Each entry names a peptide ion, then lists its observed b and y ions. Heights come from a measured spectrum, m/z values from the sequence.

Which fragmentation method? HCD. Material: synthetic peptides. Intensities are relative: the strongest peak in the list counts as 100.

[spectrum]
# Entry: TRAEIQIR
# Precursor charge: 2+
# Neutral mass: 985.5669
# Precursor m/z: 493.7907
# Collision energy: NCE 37
	729.425  100% (y6)
	175.119  61% (y1)
	699.378  54% (b6)
	458.236  38% (b4)
	529.346  27% (y4)
	571.320  27% (b5)
	658.388  25% (y5)
	416.262  13% (y3)
	443.267  11% (y7 2+)
	258.156  9% (b2)
	812.462  7% (b7)
	288.203  6% (y2)

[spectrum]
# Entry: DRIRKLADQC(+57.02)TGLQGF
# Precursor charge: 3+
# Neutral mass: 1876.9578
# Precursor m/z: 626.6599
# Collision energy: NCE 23
	828.436  100% (b14 2+)
	764.407  84% (b13 2+)
	223.108  61% (y2)
	856.947  32% (b15 2+)
	166.086  31% (y1)
	707.865  28% (b12 2+)
	351.166  18% (y3)
	484.785  9% (b8 2+)
	679.354  7% (b11 2+)
	628.830  3% (b10 2+)
	464.250  2% (y4)
	548.815  2% (b9 2+)
	622.320  2% (y6)
	968.564  2% (b8)

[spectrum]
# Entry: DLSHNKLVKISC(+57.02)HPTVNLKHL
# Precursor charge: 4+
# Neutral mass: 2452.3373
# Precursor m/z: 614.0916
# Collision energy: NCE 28
	269.161  100% (y2)
	461.279  100% (y8 2+)
	766.904  90% (b13 2+)
	742.416  70% (y19 3+)
	709.882  40% (y12 2+)
	229.118  30% (b2)
	713.405  30% (y18 3+)
	773.930  30% (y13 2+)
	132.102  20% (y1)
	518.301  20% (b9 2+)
	549.312  20% (y14 3+)
	574.843  20% (b10 2+)
	695.347  20% (b6)
	729.069  20% (b19 3+)
	907.500  20% (b8)
	921.552  20% (y8)
	972.510  20% (b17 2+)
	1029.052  20% (b18 2+)
	624.383  10% (y5)
	774.755  10% (b20 3+)
	824.499  10% (y7)

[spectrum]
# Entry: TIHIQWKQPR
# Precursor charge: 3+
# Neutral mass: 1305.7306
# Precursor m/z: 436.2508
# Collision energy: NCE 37
	842.463  100% (y6)
	272.172  69% (y2)
	175.119  61% (y1)
	714.405  61% (y5)
	400.230  52% (y3)
	528.325  50% (y4)
	955.547  43% (y7)
	352.198  32% (b3)
	546.807  17% (y8 2+)
	478.277  10% (y7 2+)
	465.282  9% (b4)
	215.139  5% (b2)
	264.666  4% (y4 2+)
	357.706  4% (y5 2+)
	593.341  4% (b5)

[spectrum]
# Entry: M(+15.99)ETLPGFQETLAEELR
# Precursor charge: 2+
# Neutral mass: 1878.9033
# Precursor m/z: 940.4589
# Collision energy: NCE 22
	1389.701  100% (y12)
	491.217  25% (b4)
	695.354  25% (y12 2+)
	378.133  14% (b3)
	277.085  10% (b2)
	751.896  8% (y13 2+)
	1088.558  8% (y9)
	1502.785  6% (y13)
	617.325  4% (y5)
	792.360  4% (b7)
	802.420  4% (y14 2+)
	960.500  4% (y8)
	1292.648  4% (y11)
	1603.833  4% (y14)
	417.246  2% (y3)
	546.288  2% (y4)
	831.457  2% (y7)
	920.418  2% (b8)
	1235.627  2% (y10)

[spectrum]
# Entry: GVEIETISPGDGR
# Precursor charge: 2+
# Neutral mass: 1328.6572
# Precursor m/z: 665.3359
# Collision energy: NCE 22
	588.274  100% (y6)
	501.242  53% (y5)
	802.405  39% (y8)
	931.448  36% (y9)
	286.140  29% (b3)
	701.358  25% (y7)
	742.398  18% (b7)
	399.224  16% (b4)
	528.266  16% (b5)
	629.314  16% (b6)
	157.097  11% (b2)
	829.430  11% (b8)
	1044.532  10% (y10)
	587.291  8% (y11 2+)
	232.140  5% (y2)
	522.770  5% (y10 2+)
	404.189  2% (y4)
	1173.575  2% (y11)

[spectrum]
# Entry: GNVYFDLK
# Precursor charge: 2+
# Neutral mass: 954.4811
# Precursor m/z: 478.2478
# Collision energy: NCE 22
	685.356  100% (y5)
	522.292  70% (y4)
	172.072  60% (b2)
	784.424  41% (y6)
	271.140  27% (b3)
	260.197  16% (y2)
	392.716  10% (y6 2+)
	375.224  7% (y3)
	136.074  4% (immonium Y)
	147.113  4% (y1)
	343.181  2% (y5 2+)
	434.203  2% (b4)
	449.737  2% (y7 2+)

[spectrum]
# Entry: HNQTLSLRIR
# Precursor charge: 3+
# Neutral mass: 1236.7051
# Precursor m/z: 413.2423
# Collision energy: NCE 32
	550.830  100% (y9 2+)
	493.809  29% (y8 2+)
	175.119  21% (y1)
	252.109  13% (b2)
	429.780  9% (y7 2+)
	481.215  6% (b4)
	288.203  5% (y2)
	644.420  4% (y5)
	858.552  4% (y7)
	379.256  3% (y6 2+)
	380.168  3% (b3)
	475.762  3% (b8 2+)
	757.504  3% (y6)
	322.714  2% (y5 2+)
	279.198  1% (y4 2+)
	444.304  1% (y3)
	594.299  1% (b5)

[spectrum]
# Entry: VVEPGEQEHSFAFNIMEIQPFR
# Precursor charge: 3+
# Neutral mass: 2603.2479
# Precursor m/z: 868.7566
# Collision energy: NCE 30
	1139.042  100% (y19 2+)
	920.466  79% (y7)
	199.144  74% (b2)
	789.425  37% (y6)
	419.240  34% (y3)
	660.383  25% (y5)
	868.932  24% (y14 2+)
	547.299  22% (y4)
	328.187  19% (b3)
	1147.593  17% (y9)
	1033.550  16% (y8)
	1203.563  16% (y20 2+)
	1294.661  8% (y10)
	1365.698  8% (y11)
	175.119  7% (y1)
	786.360  6% (b14 2+)
	1599.799  6% (y13)
	1090.515  5% (y18 2+)
	1512.767  5% (y12)
	1736.858  4% (y14)
	460.737  2% (y7 2+)
	655.804  2% (b12 2+)
	997.483  2% (y16 2+)
	1239.564  2% (b11)
	1253.097  2% (y21 2+)
	1310.601  2% (b12)
	210.124  1% (y3 2+)

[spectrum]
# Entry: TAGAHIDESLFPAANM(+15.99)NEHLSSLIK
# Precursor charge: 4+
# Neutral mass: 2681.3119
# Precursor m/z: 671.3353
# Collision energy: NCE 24
	770.893  100% (y14 2+)
	514.264  52% (y14 3+)
	995.479  23% (b10)
	563.287  15% (y15 3+)
	1142.548  11% (b11)
	882.395  10% (b9)
	844.427  9% (y15 2+)
	722.367  8% (y13 2+)
	686.848  7% (y12 2+)
	498.243  3% (b10 2+)
	441.701  2% (b9 2+)
	571.777  2% (b11 2+)
	651.330  2% (y11 2+)
	795.363  2% (b8)
	147.113  1% (y1)
	547.345  1% (y5)
	551.294  1% (b6)
	666.321  1% (b7)
	837.416  1% (y23 3+)

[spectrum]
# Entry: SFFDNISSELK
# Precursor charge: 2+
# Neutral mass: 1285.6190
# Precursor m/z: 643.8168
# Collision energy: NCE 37
	563.304  100% (y5)
	235.108  80% (b2)
	260.197  53% (y2)
	905.457  48% (y8)
	1052.526  42% (y9)
	476.271  40% (y4)
	790.430  36% (y7)
	147.113  32% (y1)
	676.388  26% (y6)
	389.239  12% (y3)
	497.203  7% (b4)
	611.246  7% (b5)
	382.176  3% (b3)
	724.330  2% (b6)

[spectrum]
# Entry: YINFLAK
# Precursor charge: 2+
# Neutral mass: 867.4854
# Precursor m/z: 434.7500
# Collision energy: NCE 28
	592.345  100% (y5)
	705.429  32% (y6)
	218.150  13% (y2)
	277.155  12% (b2)
	478.302  10% (y4)
	331.234  9% (y3)
	147.113  5% (y1)
	391.198  3% (b3)
	538.266  2% (b4)

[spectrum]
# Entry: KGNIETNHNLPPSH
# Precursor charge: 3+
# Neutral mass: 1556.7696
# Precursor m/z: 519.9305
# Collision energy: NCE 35
	437.214  100% (y4)
	156.077  67% (y1)
	504.746  56% (b9 2+)
	447.725  24% (b8 2+)
	340.162  21% (y3)
	561.289  18% (b10 2+)
	757.384  16% (b7)
	243.109  11% (y2)
	550.298  11% (y5)
	401.204  9% (y7 2+)
	715.345  7% (y13 2+)
	664.341  6% (y6)
	1121.570  6% (b10)
	542.293  4% (b5)
	609.815  4% (b11 2+)
	413.251  3% (b4)
	508.749  3% (y9 2+)
	573.270  3% (y10 2+)
	629.812  3% (y11 2+)
	643.341  3% (b6)
	894.443  3% (b8)
	186.124  2% (b2)
	219.111  2% (y4 2+)
	701.857  2% (b13 2+)
	801.400  2% (y7)
	1008.486  2% (b9)
	458.225  1% (y8 2+)
	686.834  1% (y12 2+)